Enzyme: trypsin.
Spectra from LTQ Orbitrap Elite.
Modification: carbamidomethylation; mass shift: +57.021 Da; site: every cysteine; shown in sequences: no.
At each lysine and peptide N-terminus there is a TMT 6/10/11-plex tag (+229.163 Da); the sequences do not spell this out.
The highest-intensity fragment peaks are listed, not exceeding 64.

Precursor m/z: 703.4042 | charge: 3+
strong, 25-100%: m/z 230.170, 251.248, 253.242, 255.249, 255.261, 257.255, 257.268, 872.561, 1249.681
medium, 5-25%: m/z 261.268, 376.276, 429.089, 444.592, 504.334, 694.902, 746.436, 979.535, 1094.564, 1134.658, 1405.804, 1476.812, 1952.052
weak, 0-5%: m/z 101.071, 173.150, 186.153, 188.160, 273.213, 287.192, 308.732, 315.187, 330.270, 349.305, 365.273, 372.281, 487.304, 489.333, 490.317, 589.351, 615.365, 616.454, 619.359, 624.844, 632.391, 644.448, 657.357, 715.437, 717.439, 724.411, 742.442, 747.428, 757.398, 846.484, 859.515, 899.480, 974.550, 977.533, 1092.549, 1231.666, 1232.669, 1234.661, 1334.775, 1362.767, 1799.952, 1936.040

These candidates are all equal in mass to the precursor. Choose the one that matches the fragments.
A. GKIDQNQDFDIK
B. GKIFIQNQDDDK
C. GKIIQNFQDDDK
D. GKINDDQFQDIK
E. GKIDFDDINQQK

E

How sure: near certain, 99%
Fragment annotation: imm(Q) = 101.071; tag ion = 230.170; b1 = 287.192; y1 = 376.276; y2-NH3 = 487.304; y2 = 504.334; y3-NH3 = 615.365; a2 = 616.454; y3 = 632.391; b2 = 644.448; y4 = 746.436; y5 = 859.515; b4 = 872.561; y6 = 974.550; b6 = 1134.658; b7-H2O = 1231.666; b7 = 1249.681; a8 = 1334.775; b8 = 1362.767; b9 = 1476.812